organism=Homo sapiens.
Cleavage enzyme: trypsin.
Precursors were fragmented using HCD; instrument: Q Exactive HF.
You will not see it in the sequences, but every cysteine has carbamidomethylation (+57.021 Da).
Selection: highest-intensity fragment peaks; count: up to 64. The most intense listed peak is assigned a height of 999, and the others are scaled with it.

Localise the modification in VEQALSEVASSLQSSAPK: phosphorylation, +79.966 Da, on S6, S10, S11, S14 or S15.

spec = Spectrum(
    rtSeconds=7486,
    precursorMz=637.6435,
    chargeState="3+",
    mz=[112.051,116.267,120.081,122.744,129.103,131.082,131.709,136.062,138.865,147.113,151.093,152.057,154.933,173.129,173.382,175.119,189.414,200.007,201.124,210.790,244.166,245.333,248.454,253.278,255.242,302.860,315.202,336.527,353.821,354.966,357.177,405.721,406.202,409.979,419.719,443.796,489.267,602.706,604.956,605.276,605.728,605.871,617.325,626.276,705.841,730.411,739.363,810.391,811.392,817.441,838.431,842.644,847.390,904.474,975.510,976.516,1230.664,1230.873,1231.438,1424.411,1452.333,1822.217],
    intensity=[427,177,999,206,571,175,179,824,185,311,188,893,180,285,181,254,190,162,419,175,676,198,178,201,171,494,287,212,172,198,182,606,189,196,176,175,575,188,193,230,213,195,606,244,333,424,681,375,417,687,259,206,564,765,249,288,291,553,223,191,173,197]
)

The modified residue is S6: VEQALS[Phospho]EVASSLQSSAPK. Placement on S6 fits y9+ at 904.474 and y10+ at 975.510; placement on S10 does not. Take y8+ at 817.441, y9+ at 904.474 and y10+ at 975.510: this evidence fits S6 and not S11. The observation of y6+ at 617.325, y8+ at 817.441 and y9+ at 904.474 is consistent with S6 and inconsistent with S14.

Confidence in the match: 99%
Peak assignments:
m/z 129.103: y1-H2O+
m/z 147.113: y1+
m/z 201.124: a2+
m/z 244.166: y2+
m/z 315.202: y3+
m/z 357.177: b3+
m/z 489.267: y5+
m/z 617.325: y6+
m/z 730.411: y7+
m/z 739.363: b7-H3PO4+
m/z 817.441: y8+
m/z 838.431: b8-H3PO4+
m/z 904.474: y9+
m/z 975.510: y10+
m/z 976.516: y10+ isotope